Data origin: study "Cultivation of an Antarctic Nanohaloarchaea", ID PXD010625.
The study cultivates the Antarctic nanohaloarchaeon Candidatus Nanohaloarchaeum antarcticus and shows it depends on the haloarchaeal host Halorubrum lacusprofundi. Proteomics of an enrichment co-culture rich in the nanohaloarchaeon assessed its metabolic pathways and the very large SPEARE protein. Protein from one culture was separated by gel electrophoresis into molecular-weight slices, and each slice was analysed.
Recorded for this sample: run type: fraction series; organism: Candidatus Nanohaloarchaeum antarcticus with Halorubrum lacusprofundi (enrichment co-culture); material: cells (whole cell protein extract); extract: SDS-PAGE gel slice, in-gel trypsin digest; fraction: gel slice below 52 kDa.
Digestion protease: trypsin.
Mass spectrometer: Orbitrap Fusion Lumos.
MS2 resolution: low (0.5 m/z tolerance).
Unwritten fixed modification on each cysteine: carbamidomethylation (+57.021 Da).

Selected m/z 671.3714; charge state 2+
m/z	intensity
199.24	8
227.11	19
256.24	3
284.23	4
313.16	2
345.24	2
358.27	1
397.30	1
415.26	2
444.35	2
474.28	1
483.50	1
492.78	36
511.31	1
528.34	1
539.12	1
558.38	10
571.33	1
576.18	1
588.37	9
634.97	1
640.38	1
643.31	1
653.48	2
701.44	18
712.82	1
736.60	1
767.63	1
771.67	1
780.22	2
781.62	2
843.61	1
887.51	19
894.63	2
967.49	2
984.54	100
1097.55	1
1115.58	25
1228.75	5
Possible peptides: {"ILMPWINEGIR": 0.95}
PTMs: none; Monoisotopic mass: 1340.7275 Da; Mass error: +0.6 ppm; Matched intensity: 86%; Observed mass: 1340.728 Da; Order not shown by the fragments: G9-R11
Matched peaks: a2 = 199.24; b2 = 227.11; y3 = 345.24; y4 = 474.28; y8(2+) = 492.78; y9(2+) = 558.38; y5 = 588.37; y6 = 701.44; y7 = 887.51; y8 = 984.54; y9 = 1115.58; y10 = 1228.75